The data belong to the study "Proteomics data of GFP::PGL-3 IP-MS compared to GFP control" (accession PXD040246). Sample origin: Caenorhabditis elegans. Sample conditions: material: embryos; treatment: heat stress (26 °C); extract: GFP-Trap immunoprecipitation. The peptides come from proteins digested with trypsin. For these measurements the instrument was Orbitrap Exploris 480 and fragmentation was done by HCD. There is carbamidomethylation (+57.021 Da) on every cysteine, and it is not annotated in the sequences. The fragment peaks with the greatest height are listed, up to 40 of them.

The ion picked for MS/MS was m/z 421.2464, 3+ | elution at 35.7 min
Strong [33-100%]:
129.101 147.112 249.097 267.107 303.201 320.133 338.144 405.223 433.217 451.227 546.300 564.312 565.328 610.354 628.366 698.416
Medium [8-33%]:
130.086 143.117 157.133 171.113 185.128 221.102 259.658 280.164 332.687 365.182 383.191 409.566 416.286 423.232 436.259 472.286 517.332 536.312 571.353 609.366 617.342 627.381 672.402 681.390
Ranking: {"EHALLAQT(-18.01)LGVK": "55%"}
Neutral mass: 1260.717 Da
Labelled peaks: y1-H2O = 129.101, y1-NH3 = 130.086, int LG-CO = 143.117, y1 = 147.112, int AL-CO = 157.133, int LG = 171.113, int AL = 185.128, b2-H2O = 249.097, b2 = 267.107, y3 = 303.201, b3-H2O = 320.133, b3 = 338.144, y4 = 416.286, a4 = 423.232, b4-H2O = 433.217, b4 = 451.227, b5-H2O = 546.300, b5 = 564.312, y6-H2O = 609.366, y6-NH3 = 610.354, b6-H2O = 617.342, y6 = 627.381, y7-NH3 = 681.390, y7 = 698.416